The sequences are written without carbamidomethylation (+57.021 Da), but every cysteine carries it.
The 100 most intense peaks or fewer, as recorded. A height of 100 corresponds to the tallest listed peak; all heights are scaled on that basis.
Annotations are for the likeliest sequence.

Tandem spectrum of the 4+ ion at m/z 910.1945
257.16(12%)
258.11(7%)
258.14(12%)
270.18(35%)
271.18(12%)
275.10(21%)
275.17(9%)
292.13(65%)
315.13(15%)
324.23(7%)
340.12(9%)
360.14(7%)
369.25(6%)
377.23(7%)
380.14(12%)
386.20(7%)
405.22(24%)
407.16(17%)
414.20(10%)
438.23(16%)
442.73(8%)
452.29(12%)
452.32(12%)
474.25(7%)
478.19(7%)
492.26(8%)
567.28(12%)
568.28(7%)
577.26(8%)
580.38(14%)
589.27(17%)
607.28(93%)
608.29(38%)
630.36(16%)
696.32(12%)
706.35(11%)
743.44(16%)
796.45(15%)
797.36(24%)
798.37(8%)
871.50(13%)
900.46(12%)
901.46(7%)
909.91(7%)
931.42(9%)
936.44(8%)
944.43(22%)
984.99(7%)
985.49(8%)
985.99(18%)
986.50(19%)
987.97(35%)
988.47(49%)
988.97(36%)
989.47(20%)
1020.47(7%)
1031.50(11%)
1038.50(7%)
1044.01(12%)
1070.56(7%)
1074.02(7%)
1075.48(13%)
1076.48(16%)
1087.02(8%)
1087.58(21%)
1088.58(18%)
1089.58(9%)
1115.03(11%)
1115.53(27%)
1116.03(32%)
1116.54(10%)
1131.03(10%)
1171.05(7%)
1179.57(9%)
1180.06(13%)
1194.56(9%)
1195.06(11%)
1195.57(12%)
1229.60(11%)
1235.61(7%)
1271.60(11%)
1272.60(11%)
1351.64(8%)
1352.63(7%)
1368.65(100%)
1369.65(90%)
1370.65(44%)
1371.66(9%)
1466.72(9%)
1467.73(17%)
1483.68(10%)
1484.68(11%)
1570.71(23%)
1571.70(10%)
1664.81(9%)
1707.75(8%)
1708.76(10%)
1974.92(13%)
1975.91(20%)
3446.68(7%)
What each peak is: 275.17: y2+; 438.23: y3+; 567.28: y4+; 696.32: y5+; 797.36: y6+; 944.43: y7+; 1075.48: y8+; 1271.60: y10+; 1368.65: y11+; 1483.68: y12+; 1570.71: y13+; 1707.75: y14+; 1974.92: y17+; 987.97: y17++; 1194.56: y22++; 292.13: b2+; 630.36: b5+; 743.44: b6+; 871.50: b7+; 1087.58: b9+; 257.16: y2-H2O+; 258.14: y2-NH3+; 1351.64: y11-NH3+; 1664.81: y30-H2O++; 275.10: b2-NH3+; 1070.56: b9-NH3+; 900.46: b17-H2O++; 258.11: ADA internal; 315.13: GADA internal; 324.23: PII internal; 340.12: HSD internal; 360.14: TEE internal; 380.14: SEY internal; 405.22: PGLH internal; 407.16: YGAD internal; 452.29: PIIQ internal; 452.32: KPII internal; 492.26: PGLHS internal; 607.28: PGLHSD internal; 568.28: y4+ 13C; 608.29: PGLHSD internal 13C; 798.37: y6+ 13C; 988.47: y17++ 13C; 988.97: y17++ 13C2; 989.47: y17++ 13C3; 1076.48: y8+ 13C; 1088.58: b9+ 13C; 1089.58: b9+ 13C2; 1195.06: y22++ 13C; 1195.57: y22++ 13C2; 1272.60: y10+ 13C; 1352.63: y11-NH3+ 13C; 1369.65: y11+ 13C; 1370.65: y11+ 13C2; 1371.66: y11+ 13C3; 1484.68: y12+ 13C; 1571.70: y13+ 13C; 1708.76: y14+ 13C; 1975.91: y17+ 13C
Plausible peptides:
1. YQKPIIQSEYGADAVPGLHSDPPVMFTEEYQK [secure]
Modifications: none
Elemental formula: C165H245N39O52S
Calculated mass: 3636.7447 Da
Share of listed intensity explained: 72%
Source protein: Beta-glucuronidase (LOC127364020, A0A8C4ESW4)
Organism: Dicentrarchus labrax

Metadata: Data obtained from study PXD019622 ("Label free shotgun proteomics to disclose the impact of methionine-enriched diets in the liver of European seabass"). Sample from Dicentrarchus labrax. The sample: material: liver; time: 85 days of feeding. Digestion enzyme: trypsin. Mass spectrometer used: Q Exactive.